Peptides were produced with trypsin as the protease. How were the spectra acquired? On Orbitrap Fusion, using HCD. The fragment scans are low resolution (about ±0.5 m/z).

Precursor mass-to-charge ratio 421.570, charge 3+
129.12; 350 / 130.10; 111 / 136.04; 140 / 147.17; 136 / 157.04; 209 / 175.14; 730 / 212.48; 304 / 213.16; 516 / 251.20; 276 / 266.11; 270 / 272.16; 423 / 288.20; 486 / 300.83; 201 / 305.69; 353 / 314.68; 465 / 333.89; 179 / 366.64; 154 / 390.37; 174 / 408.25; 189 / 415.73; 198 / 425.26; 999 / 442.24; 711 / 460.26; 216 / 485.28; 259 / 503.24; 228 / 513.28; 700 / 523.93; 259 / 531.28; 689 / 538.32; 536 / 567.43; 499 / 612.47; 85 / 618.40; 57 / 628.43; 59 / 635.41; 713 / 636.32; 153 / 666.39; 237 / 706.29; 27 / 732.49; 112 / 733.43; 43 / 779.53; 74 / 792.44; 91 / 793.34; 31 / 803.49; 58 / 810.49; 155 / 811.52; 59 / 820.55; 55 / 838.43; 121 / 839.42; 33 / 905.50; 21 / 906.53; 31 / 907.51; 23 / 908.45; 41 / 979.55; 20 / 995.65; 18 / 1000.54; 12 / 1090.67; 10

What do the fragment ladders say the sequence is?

A precursor at m/z 421.570 with charge 3+ means a neutral mass of 1261.688 Da.

Take water plus a proton (19.018) as the start and read the y series from the C-terminus:
y1 175.14: +156.12 = R
y2 288.20: +113.06 = L/I
y3 425.26: +137.06 = H
y4 538.32: +113.06 = L/I
y5 635.41: +97.09 = P
y6 732.49: +97.08 = P
y7 803.49: +71.00 = A
Final y -> MH+: 459.21 = a gap of unknown composition

b-ion ladder, read starting at the N-terminus, from a single proton (1.007):
b? 460.26: +459.25 = a gap of unknown composition
b? 531.28: +71.02 = A
b? 628.43: +97.15 = P
b? 838.43: +210.00 = a gap (could be L/I + P, in either order)
Mass difference, last b ion to MH+ minus H2O: 406.25 = a gap of unknown composition

Together the steps give {459.25}APPLHLR, with each open stretch written as its mass. L is written for L/I.

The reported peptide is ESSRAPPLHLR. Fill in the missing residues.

- ESSR: calculated 459.208, observed 459.25
Calculated mass 1261.689 Da; observed 1261.688 Da.

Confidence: high, 99%
Annotation:
y1-H2O	157.04
y1	175.14
y5 3+	212.48
b5 2+	266.11
y2	288.20
b6-H2O 2+	305.69
b6 2+	314.68
y6 2+	366.64
y3-NH3	408.25
p-H2O 3+	415.73
y3	425.26
b4-H2O	442.24
b4	460.26
b5-H2O	513.28
y9 2+	523.93
b5	531.28
y4	538.32
y10 2+	567.43
y5-NH3	618.40
b6	628.43
y5	635.41
y5 isotope	636.32
y6	732.49
y6 isotope	733.43
y7	803.49
b8-H2O	820.55
b8	838.43
b8 isotope	839.42